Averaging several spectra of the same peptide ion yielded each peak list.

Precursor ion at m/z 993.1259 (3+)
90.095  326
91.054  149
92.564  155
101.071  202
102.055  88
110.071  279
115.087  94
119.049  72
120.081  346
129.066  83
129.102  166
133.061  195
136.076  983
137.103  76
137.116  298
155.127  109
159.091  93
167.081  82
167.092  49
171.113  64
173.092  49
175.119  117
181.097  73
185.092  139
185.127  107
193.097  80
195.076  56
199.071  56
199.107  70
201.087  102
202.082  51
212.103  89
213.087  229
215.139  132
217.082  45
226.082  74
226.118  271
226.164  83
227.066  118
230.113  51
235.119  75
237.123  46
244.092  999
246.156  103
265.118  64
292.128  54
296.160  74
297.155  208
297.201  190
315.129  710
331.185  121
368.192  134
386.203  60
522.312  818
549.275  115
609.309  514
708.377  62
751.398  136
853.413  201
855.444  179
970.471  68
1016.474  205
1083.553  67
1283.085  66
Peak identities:
m/z 175.119: y1
m/z 246.156: y2
m/z 609.309: y5
m/z 708.377: y6
m/z 855.444: y7
m/z 970.471: y8
m/z 1083.553: y9
m/z 244.092: b2
m/z 315.129: b3
m/z 226.082: b2-H2O
m/z 227.066: b2-NH3
m/z 296.160: internal PPT
m/z 101.071: immonium Q
m/z 102.055: immonium E
m/z 110.071: immonium H
m/z 120.081: immonium F
Likeliest peptide: DQAVPPTINLDNPDEGCDLDFVPHEAR
Reliability: fairly high, 90%
Elemental formula: C127H193N35O46S; Cleavages seen: 9 of 26; Source protein: 3-oxoacyl-[acyl-carrier-protein] synthase 2 (fabF, P0AAI5); Position in protein: 360-386; Species: Escherichia coli; Residues the ladder does not order: D1-Q2, V4-D18, P23-E25

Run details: In terms of species, the sample is from Escherichia coli. Frag. method: HCD.